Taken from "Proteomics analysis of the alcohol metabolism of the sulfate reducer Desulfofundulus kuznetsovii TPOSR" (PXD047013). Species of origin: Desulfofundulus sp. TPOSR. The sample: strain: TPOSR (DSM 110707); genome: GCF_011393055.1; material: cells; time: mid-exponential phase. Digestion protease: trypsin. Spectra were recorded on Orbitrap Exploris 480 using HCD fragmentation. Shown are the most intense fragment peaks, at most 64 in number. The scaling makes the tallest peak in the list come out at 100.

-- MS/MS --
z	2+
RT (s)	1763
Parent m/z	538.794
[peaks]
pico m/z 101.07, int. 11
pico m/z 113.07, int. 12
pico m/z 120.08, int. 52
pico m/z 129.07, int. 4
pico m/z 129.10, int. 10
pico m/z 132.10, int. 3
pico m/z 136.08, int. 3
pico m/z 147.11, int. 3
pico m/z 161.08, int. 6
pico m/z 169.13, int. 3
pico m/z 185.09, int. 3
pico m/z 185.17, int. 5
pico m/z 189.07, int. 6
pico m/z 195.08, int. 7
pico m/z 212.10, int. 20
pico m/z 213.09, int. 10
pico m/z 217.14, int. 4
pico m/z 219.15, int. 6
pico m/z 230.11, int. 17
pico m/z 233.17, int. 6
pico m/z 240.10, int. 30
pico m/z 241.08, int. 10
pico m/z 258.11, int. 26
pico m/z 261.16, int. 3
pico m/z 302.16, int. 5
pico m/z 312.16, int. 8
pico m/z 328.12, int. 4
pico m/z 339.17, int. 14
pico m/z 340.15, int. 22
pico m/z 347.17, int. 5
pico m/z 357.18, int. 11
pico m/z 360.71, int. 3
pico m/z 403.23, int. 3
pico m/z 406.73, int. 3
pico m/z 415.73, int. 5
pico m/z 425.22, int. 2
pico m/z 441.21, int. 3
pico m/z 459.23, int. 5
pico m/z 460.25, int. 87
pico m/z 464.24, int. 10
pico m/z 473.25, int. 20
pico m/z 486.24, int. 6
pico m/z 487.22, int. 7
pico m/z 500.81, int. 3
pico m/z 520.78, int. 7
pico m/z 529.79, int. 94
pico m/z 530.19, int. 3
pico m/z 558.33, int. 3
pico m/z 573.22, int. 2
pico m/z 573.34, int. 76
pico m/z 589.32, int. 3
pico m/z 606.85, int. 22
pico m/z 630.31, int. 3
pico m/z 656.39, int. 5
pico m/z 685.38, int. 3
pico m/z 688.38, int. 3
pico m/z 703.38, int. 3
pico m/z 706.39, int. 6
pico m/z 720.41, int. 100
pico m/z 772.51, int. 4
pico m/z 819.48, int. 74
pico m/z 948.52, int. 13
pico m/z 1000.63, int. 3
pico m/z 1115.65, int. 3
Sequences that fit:
1. QEVFLGRDL (prob. 99%)
PTMs: none; Formula: C48H77N13O15; Cleavages seen: 8 of 8; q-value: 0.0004; Measured neutral mass: 1075.573 Da; Termini: one end was not made by the enzyme
Labelled peaks: 132.10 -> y1 | 403.23 -> y3 | 460.25 -> y4 | 573.34 -> y5 | 720.41 -> y6 | 360.71 -> y6++ | 819.48 -> y7 | 948.52 -> y8 | 258.11 -> b2 | 357.18 -> b3 | 415.73 -> b7++ | 473.25 -> b8++ | 703.38 -> y6-NH3 | 240.10 -> b2-H2O | 241.08 -> b2-NH3 | 339.17 -> b3-H2O | 340.15 -> b3-NH3 | 486.24 -> b4-H2O | 487.22 -> b4-NH3 | 406.73 -> b7-H2O++ | 464.24 -> b8-H2O++ | 101.07 -> a1 | 230.11 -> a2 | 529.79 -> precursor-H2O++ | 233.17 -> int FL-CO | 261.16 -> int FL | 120.08 -> immonium F